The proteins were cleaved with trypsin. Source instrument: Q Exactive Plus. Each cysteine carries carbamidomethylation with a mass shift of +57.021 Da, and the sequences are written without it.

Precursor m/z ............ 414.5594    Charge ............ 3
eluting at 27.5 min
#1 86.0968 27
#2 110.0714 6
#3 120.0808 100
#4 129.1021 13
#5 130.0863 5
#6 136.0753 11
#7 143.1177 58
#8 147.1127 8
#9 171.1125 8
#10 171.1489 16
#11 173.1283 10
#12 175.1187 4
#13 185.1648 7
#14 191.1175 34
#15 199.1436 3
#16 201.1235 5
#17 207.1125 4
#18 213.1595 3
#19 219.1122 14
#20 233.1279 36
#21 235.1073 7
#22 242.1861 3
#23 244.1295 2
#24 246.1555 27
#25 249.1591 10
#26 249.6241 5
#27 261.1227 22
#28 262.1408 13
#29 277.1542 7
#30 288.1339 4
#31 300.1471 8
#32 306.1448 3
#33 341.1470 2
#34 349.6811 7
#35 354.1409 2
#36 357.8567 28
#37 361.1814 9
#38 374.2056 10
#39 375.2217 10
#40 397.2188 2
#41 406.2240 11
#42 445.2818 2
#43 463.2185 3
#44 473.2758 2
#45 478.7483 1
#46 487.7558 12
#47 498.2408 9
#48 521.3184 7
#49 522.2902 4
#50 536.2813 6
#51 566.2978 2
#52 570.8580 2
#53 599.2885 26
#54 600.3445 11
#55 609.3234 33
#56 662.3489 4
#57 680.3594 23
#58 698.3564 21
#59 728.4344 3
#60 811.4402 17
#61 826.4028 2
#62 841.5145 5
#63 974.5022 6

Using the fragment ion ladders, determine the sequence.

At charge 3+, a precursor m/z of 414.5594 gives a neutral mass of 1240.656 Da.

y ladder, starting at 19.018 for water plus a proton, read from the C-terminus:
y1 175.1187: +156.1009 = R
y2 246.1555: +71.0368 = A
y3 361.1814: +115.0259 = D
y4 498.2408: +137.0594 = H
y5 599.2885: +101.0477 = T
y6 698.3564: +99.0679 = V
y7 811.4402: +113.0838 = L/I
y8 974.5022: +163.0620 = Y
From: last y ion; to: whole peptide (MH+); difference: 267.16 = a stretch that the mass alone does not identify

What the steps support is [267.16]YLVTHDAR; they leave the rest open. L stands for leucine or isoleucine, which have the same mass.

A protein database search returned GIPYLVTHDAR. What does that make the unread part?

267.16 = GIP (calculated 267.158)
Its calculated mass is 1240.656 Da, and the precursor gives 1240.656.

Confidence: 99%
Peak assignments: 175.1187 y1; 246.1555 y2; 361.1814 y3; 498.2408 y4; 249.6241 y4(2+); 599.2885 y5; 300.1471 y5(2+); 698.3564 y6; 349.6811 y6(2+); 811.4402 y7; 406.2240 y7(2+); 974.5022 y8; 487.7558 y8(2+); 536.2813 y9(2+); 357.8567 y9(3+); 171.1125 b2; 397.2188 y7-H2O(2+); 478.7483 y8-H2O(2+); 143.1177 a2; 354.1409 internal-THD; 374.2056 internal-IPY; 473.2758 internal-PYLV; 86.0968 Imm-L/I; 110.0714 Imm-H; 136.0753 Imm-Y